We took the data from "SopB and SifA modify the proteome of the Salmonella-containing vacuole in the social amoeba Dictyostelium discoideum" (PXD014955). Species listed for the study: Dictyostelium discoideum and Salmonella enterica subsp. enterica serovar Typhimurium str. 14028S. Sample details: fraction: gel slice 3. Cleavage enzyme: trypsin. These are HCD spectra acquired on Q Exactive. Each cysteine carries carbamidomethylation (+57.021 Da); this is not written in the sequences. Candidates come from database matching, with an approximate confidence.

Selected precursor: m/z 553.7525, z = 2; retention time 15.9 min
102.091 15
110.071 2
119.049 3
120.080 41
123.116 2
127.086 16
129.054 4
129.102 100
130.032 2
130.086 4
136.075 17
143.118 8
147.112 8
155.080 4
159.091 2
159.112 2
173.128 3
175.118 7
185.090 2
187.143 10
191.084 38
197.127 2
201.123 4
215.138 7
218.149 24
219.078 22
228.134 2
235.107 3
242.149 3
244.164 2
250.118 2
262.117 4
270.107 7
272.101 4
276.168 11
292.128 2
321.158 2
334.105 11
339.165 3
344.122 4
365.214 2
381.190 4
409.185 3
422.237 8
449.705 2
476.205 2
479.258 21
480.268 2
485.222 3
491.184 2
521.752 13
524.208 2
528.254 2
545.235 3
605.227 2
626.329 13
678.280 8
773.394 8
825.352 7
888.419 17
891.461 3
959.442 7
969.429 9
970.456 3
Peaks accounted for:
218.149 → y2
365.214 → y3
422.237 → y4
479.258 → y5
626.329 → y6
773.394 → y7
888.419 → y8
219.078 → b2
334.105 → b3
201.123 → y2-NH3
155.080 → b2-CH4SO
270.107 → b3-CH4SO
678.280 → b7-CH4SO
825.352 → b8-CH4SO
191.084 → a2
521.752 → precursor-CH4SO++
545.235 → precursor-NH3++
262.117 → internal FGG
409.185 → internal FFGG
120.080 → imm. F
Candidate: M(+15.99)ADFFGGFKA (prob. 0.99)
PTMs: oxidation on M1
Bond coverage: 7 of 9
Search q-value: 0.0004
Species: Dictyostelium discoideum